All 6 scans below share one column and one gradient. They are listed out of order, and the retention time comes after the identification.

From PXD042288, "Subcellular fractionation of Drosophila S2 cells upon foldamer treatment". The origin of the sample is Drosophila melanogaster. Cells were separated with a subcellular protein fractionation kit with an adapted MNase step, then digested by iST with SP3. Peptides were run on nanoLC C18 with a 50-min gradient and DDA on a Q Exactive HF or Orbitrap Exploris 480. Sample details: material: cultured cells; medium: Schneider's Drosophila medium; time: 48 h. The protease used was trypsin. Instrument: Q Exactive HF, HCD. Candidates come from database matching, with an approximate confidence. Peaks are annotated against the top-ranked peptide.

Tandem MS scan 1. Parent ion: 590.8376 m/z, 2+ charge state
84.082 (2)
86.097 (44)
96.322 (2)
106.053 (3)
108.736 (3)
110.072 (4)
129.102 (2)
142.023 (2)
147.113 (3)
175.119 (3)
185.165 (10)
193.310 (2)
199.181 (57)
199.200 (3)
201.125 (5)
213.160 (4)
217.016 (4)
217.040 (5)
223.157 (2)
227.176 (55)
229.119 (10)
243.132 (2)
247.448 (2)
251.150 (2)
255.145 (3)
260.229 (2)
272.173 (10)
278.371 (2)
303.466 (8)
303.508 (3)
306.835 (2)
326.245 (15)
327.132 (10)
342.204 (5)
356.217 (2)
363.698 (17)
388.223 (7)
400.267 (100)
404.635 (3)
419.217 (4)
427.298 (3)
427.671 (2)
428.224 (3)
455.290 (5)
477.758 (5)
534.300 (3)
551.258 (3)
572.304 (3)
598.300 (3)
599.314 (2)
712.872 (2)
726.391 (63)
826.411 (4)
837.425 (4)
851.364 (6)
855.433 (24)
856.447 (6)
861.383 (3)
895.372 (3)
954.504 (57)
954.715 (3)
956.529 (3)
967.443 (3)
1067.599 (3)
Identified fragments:
ion	m/z
y(1) +K	147.113
y(3) +PR	400.267
y(6) +PND	726.391
y(6)^2+	363.698
y(7) +E	855.433
y(7)^2+	428.224
y(8) +V	954.504
y(8)^2+	477.758
y(9) +I	1067.599
y(9)^2+	534.300
b(2) +II	227.176
b(3) +V	326.245
b(4) +E	455.290
y(1)-18	129.102
y(7)-18	837.425
y(7)-18^2+	419.217
a(2)	199.181
int IV-28	185.165
int VE-28	201.125
int IV	213.160
int VE	229.119
int PND	327.132
int IVE	342.204
K-17 immonium	84.082
L/I immonium	86.097
Suggested sequence: IIVEPNDPRK
Conf.: high, 99%
Eluted at 29.1 min

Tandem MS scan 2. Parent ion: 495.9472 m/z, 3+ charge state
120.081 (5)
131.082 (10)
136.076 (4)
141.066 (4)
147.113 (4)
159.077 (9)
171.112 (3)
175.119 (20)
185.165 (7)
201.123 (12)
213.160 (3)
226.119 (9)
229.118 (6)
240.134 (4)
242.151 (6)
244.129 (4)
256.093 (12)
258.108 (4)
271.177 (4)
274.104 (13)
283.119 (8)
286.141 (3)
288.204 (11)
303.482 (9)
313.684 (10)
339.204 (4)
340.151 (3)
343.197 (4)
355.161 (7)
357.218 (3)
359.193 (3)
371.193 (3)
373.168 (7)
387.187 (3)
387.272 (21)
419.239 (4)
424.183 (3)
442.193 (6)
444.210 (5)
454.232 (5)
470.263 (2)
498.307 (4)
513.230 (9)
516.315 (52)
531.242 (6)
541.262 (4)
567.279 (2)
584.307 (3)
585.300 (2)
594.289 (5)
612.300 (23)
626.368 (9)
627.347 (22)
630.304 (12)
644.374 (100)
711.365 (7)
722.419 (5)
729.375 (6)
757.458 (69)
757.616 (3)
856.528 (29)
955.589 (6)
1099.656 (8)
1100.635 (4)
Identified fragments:
ion	m/z
y(1) +R	175.119
y(2) +L	288.204
y(3) +V	387.272
y(4) +E	516.315
y(5) +Q	644.374
y(6) +I	757.458
y(7) +V	856.528
y(8) +V	955.589
y(10) +GS	1099.656
b(2) +AS	159.077
b(3) +D	274.104
b(4) +L	387.187
b(5) +G	444.210
b(6) +S	531.242
b(7) +V	630.304
b(8) +V	729.375
y(2)-17	271.177
y(4)-18	498.307
y(5)-18	626.368
y(5)-17	627.347
y(5)-18^2+	313.684
b(2)-18	141.066
b(3)-18	256.093
b(6)-18	513.230
b(7)-18	612.300
b(8)-18	711.365
a(2)	131.082
a(4)	359.193
int LG	171.112
int VI-28	185.165
int DL-28	201.123
int VI	213.160
int GSV-18	226.119
int DL	229.118
int IQ	242.151
int GSV	244.129
int QE	258.108
int DLG	286.141
int GSVV	343.197
int IQE	371.193
int VIQE	470.263
Suggested sequence: ASDLGSVVIQEVLR
Conf.: high, 99%
Eluted at 61.6 min

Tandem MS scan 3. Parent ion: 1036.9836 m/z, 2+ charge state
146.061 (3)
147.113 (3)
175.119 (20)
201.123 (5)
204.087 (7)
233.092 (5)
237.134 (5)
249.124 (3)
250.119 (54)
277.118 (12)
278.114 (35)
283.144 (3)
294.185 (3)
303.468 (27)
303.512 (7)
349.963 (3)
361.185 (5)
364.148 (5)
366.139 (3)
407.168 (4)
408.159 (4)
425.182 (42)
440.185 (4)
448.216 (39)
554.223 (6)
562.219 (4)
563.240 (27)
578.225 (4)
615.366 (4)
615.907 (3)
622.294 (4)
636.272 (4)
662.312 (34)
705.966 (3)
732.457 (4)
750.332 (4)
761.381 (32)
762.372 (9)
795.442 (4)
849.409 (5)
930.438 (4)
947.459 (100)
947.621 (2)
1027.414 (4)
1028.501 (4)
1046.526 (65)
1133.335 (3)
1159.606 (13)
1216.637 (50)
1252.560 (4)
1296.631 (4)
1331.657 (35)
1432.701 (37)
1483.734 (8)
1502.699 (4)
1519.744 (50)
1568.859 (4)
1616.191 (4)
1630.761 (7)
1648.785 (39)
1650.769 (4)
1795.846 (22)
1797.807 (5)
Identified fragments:
ion	m/z
y(1) +R	175.119
y(3) +AD	361.185
y(4) +S	448.216
y(5) +D	563.240
y(6) +V	662.312
y(7) +V	761.381
y(8) +W	947.459
y(9) +V	1046.526
y(10) +L	1159.606
y(11) +G	1216.637
y(12) +D	1331.657
y(13) +T	1432.701
y(14) +S	1519.744
y(15) +E	1648.785
y(16) +F	1795.846
b(2) +NY	278.114
b(3) +F	425.182
b(4) +E	554.223
y(8)-17	930.438
y(14)-17	1502.699
y(15)-18	1630.761
b(3)-18	407.168
b(3)-17	408.159
a(2)	250.119
int FE-28	249.124
int FE	277.118
int FES	364.148
int YFE	440.185
Suggested sequence: NYFESTDGLVWVVDSADR
Conf.: high, 99%
Eluted at 62.2 min

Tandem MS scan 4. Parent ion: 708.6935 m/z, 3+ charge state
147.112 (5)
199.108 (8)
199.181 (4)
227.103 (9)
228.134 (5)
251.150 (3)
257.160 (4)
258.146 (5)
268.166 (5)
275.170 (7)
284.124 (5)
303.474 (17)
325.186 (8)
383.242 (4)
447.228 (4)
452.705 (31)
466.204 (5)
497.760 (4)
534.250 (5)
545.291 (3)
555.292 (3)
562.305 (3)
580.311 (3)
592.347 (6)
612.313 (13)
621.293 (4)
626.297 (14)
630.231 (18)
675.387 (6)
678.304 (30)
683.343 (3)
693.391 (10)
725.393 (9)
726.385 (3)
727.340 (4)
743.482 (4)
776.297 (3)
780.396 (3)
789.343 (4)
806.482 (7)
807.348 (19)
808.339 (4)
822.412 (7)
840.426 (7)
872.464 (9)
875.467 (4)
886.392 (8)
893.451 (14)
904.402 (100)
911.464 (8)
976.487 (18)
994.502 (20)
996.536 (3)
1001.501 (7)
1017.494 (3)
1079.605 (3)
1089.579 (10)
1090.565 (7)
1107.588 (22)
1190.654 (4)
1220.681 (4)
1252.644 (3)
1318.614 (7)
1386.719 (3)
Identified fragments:
ion	m/z
y(1) +K	147.112
y(2) +Q	275.170
y(4) +GD	447.228
y(5) +S	534.250
y(6) +S	621.293
y(7) +G	678.304
y(8) +E	807.348
y(9) +P	904.402
y(9)^2+	452.705
y(10) +L	1017.494
b(3) +APV	268.166
b(6) +PVQ	592.347
b(8) +WD	893.451
b(9) +T	994.502
b(10) +L	1107.588
b(11) +L	1220.681
y(2)-18	257.160
y(2)-17	258.146
y(8)-18	789.343
y(9)-18	886.392
b(9)-18	976.487
b(10)-18	1089.579
b(10)-17	1090.565
int PE-28	199.108
int PE	227.103
int VQ	228.134
int PEG	284.124
int PVQ	325.186
int PVQWD	626.297
int PVQWDT	727.340
Suggested sequence: APVPVQWDTLLPEGSSGDQK
Conf.: high, 99%
Likely co-fragmented peptide: HLLESIISTEEFIGGDHVK (3+), giving b(2) 251.150, y(3) 383.242, y(5) 555.292, b(5) 580.311, y(6) 612.313, b(6) 693.391, y(7) 725.393, b(7) 806.482, y(8) 872.464, y(9) 1001.501, b(11) 1252.644
Eluted at 58.4 min

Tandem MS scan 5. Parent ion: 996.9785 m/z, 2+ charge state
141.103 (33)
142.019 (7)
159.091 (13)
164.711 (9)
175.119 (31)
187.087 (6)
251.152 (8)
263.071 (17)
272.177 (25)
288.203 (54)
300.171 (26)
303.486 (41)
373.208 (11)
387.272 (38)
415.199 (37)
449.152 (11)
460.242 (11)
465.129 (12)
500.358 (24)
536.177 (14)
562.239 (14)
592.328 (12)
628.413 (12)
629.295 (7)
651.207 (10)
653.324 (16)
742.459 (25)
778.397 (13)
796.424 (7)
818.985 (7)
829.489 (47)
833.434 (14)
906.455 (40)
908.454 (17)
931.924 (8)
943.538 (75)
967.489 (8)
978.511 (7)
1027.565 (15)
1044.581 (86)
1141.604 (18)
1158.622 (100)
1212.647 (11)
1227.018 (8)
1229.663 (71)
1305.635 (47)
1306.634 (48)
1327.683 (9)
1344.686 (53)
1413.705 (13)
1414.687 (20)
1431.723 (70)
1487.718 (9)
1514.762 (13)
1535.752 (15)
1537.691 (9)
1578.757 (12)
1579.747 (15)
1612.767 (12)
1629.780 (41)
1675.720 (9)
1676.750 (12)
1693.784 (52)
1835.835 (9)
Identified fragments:
ion	m/z
y(1) +R	175.119
y(2) +L	288.203
y(3) +V	387.272
y(4) +L	500.358
y(5) +Q	628.413
y(6) +N	742.459
y(7) +S	829.489
y(8) +N	943.538
y(9) +T	1044.581
y(10) +N	1158.622
y(11) +A	1229.663
y(12) +D	1344.686
y(13) +S	1431.723
y(14) +M(ox)	1578.757
y(15) +D	1693.784
b(2) +IW	300.171
b(3) +D	415.199
b(4) +M(ox)	562.239
y(9)-17	1027.565
y(10)-17	1141.604
y(11)-17	1212.647
y(13)-18	1413.705
y(13)-17	1414.687
y(14)-64	1514.762
y(15)-64	1629.780
y(15)-17	1676.750
y(16)-17^2+	931.924
a(2)	272.177
int DM(ox)	263.071
int WDM(ox)	449.152
int DM(ox)SD	465.129
W immonium	159.091
y(14) isotope	1579.747
Suggested sequence: IWDM(ox)SDANTNSNQLVLR
Conf.: high, 99%
Eluted at 48.1 min

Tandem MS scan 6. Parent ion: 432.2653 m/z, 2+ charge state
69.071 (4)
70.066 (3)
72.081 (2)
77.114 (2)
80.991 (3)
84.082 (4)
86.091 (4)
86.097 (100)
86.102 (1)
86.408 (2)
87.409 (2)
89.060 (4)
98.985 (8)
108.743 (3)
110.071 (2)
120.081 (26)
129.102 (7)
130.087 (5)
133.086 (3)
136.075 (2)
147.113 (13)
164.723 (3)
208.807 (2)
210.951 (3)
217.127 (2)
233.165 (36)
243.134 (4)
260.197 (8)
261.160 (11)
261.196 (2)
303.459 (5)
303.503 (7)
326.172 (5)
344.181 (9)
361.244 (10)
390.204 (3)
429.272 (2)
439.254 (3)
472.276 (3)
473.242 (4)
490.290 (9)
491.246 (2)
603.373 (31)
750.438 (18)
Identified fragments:
ion	m/z
y(1) +K	147.113
y(2) +I	260.197
y(3) +T	361.244
y(4) +E	490.290
y(5) +I	603.373
y(6) +F	750.438
b(2) +IF	261.160
y(1)-18	129.102
y(1)-17	130.087
y(4)-18	472.276
a(2)	233.165
int IE	243.134
int IET-18	326.172
int IET	344.181
int FIE	390.204
K-17 immonium	84.082
L/I immonium	86.097
F immonium	120.081
Suggested sequence: IFIETIK
Conf.: high, 98%
Eluted at 43.8 min